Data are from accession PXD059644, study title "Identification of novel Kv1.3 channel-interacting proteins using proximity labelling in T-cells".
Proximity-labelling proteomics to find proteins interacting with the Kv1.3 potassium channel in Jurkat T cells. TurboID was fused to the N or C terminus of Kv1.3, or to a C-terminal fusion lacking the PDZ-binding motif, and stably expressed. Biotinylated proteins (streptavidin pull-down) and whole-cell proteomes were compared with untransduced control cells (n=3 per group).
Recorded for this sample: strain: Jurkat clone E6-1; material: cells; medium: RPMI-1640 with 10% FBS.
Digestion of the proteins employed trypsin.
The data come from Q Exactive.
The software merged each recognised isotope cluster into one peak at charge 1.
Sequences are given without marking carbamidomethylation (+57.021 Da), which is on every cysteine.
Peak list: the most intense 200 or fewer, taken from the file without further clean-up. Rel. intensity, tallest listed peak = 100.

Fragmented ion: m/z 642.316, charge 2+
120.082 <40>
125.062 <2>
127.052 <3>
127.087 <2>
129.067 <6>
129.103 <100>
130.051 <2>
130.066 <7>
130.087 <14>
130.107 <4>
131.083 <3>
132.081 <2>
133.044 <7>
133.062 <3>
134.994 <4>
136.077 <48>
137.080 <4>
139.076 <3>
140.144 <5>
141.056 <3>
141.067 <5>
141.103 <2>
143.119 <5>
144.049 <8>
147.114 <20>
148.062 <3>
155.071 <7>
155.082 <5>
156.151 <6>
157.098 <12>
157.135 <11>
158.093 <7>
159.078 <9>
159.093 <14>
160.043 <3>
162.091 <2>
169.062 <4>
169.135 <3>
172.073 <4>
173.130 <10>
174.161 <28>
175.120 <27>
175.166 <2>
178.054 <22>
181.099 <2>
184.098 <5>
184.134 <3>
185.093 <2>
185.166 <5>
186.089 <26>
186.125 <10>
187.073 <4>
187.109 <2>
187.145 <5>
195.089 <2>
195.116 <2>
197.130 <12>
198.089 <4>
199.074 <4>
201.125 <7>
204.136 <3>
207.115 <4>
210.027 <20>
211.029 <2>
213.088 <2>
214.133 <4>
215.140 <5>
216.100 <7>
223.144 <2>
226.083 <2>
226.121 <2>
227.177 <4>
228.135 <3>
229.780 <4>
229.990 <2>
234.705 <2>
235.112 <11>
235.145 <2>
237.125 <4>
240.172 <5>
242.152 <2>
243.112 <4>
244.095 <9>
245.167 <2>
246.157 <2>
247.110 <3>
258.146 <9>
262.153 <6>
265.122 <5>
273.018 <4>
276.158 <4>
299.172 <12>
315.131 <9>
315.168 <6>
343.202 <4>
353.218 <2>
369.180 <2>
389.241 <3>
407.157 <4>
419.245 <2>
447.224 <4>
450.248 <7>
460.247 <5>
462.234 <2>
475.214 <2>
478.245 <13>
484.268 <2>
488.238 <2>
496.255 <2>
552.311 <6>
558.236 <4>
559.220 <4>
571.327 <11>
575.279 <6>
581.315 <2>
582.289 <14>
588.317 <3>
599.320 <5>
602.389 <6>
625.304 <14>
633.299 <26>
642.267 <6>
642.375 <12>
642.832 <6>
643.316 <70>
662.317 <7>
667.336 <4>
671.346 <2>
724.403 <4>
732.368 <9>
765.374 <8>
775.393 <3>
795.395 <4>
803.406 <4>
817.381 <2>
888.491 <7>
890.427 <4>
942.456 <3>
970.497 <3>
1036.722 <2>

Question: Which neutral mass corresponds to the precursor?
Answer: The calculation (m/z − 1.00728) × 2 returns 1282.617 Da.

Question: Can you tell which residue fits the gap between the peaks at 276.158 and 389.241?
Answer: Gap 113.083: leucine or isoleucine (L/I), residue mass 113.084.

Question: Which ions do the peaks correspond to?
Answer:
mz,ion
120.08,imm F
129.10,a2
130.09,y1-17
136.08,imm Y
137.08,imm Y iso1
147.11,y1
157.10,b2
258.15,y2-18
276.16,y2
389.24,y3
407.16,int(QDY)
552.31,y4
667.34,y5
795.40,y6
942.46,y7

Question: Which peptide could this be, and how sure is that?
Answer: GVQGFQDYIEK
Confidence: 99%
Could also be: -

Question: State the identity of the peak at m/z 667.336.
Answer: The signal at m/z 667.336 corresponds to y5, namely the last 5 residues (DYIEK), charge 1+.

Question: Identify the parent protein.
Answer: Constitutive coactivator of PPAR-gamma-like protein 1 (FAM120A, Q9NZB2), residues 2 to 12.

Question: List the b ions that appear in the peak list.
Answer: b2.

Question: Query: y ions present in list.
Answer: y1, y2, y3, y4, y5, y6 and y7.